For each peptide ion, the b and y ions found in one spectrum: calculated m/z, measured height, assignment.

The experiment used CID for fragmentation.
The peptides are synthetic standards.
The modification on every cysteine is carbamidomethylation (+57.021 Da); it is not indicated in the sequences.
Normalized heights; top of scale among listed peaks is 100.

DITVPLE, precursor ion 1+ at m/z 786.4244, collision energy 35
358.1973:100 [y3] 429.2344:5 [b4] 639.3712:4 [b6]
457.2657:3 [y4] 558.3134:3 [y5] 261.1445:2 [y2]
330.1660:1 [b3] 526.2871:1 [b5]

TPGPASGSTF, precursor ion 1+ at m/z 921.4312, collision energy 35
723.3308:100 [y8] 666.3093:20 [y7] 820.3835:17 [y9]
756.3522:11 [b9] 498.2195:6 [y5] 655.3046:5 [b8]
424.2191:4 [b5] 511.2511:3 [b6] 568.2725:2 [b7]

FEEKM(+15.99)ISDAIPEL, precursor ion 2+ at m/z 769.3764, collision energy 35
631.3209:100 [y11 2+] 1132.5918:100 [y10] 1261.6344:100 [y11]
703.8290:80 [b12 2+] 695.8422:60 [y12 2+] 744.3774:60 [y7]
1277.6083:60 [b11] 1390.6770:60 [y12] 277.1183:40 [b2]
358.1973:40 [y3] 406.1609:40 [b3] 639.3077:40 [b11 2+]
657.3454:40 [y6] 1180.5554:40 [b10] 441.2073:20 [b7 2+]
566.7996:20 [y10 2+] 857.4615:20 [y8] 881.4073:20 [b7]

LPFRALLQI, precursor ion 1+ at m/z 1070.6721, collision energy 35
957.5880:100 [y8] 939.5775:30 [b8] 811.5189:12 [b7]
514.3137:8 [b4] 713.4669:8 [y6] 860.5353:7 [y7]
698.4348:5 [b6] 585.3508:3 [b5] 557.3657:2 [y5]

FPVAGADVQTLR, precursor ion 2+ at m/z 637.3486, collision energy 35
859.4632:100 [y8] 616.3777:50 [y5] 731.4046:50 [y6]
802.4418:25 [y7]

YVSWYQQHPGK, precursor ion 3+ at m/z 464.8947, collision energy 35
566.3045:100 [y5] 263.1390:9 [b2] 429.2169:3 [y7 2+]
615.3067:3 [y10 2+] 301.1870:2 [y3] 522.2565:2 [y8 2+]

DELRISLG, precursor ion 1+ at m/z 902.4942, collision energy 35
658.4246:100 [y6] 787.4672:71 [y7] 514.2620:9 [b4]
827.4622:8 [b7] 714.3781:3 [b6] 358.1609:2 [b3]
545.3406:2 [y5] 627.3461:2 [b5]

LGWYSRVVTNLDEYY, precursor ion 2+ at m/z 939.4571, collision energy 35
961.5254:100 [b8] 848.9201:86 [b14 2+] 1289.7001:44 [b11]
1176.6160:39 [b10] 1062.5731:36 [b9] 767.3884:34 [b13 2+]
917.3887:31 [y7] 1533.7697:26 [b13] 702.2981:23 [y5]
862.4570:22 [b7] 1404.7271:15 [b12] 345.1445:13 [y2]
816.3410:12 [y6] 589.2141:11 [y4] 763.3886:10 [b6]
645.3537:7 [b11 2+] 1016.4571:7 [y8] 1358.6587:5 [y11]
636.3170:4 [y10 2+] 474.1871:3 [y3] 1115.5255:3 [y9]
520.2554:2 [b4] 607.2875:2 [b5] 854.4043:2 [y13 2+]
1271.6266:2 [y10] 1521.7220:2 [y12] 357.1921:1 [b3]
761.3646:1 [y12 2+] 882.9150:1 [y14 2+]